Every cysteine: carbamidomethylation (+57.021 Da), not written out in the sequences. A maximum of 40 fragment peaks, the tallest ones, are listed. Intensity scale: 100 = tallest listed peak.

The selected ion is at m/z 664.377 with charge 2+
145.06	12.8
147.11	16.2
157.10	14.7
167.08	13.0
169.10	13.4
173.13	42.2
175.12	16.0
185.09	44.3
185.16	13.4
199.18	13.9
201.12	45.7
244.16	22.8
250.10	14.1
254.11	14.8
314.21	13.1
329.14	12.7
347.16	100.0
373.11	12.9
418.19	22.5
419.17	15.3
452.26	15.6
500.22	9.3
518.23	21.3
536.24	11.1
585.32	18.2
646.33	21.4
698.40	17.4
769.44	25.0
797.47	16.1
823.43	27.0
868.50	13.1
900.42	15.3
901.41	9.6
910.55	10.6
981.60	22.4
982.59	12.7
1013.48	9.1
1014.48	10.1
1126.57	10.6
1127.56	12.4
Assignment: IVKEDLVLAPSSG
Estimated confidence: high, 99%
PTMs: none
Bonds covered: 6 of 12
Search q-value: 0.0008
Protein match: Beta-ureidopropionase (Upb1, Q03248)
Neutral mass: 1326.739 Da
What each peak is: y2-H2O 145.06, a2 185.16, y3 250.10, y4-H2O 329.14, y4 347.16, y5 418.19, b5 585.32, b6 698.40, b7 797.47, b8 910.55, b9 981.60

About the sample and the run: Sampled organism(s): Rattus norvegicus. Experimental condition: strain: Sprague-Dawley; material: liver; treatment: disulfiram; dose: 100 mg/kg body weight; medium: standard diet; time: 12 weeks. The proteins were cleaved with trypsin. Data were collected with HCD fragmentation on Q Exactive.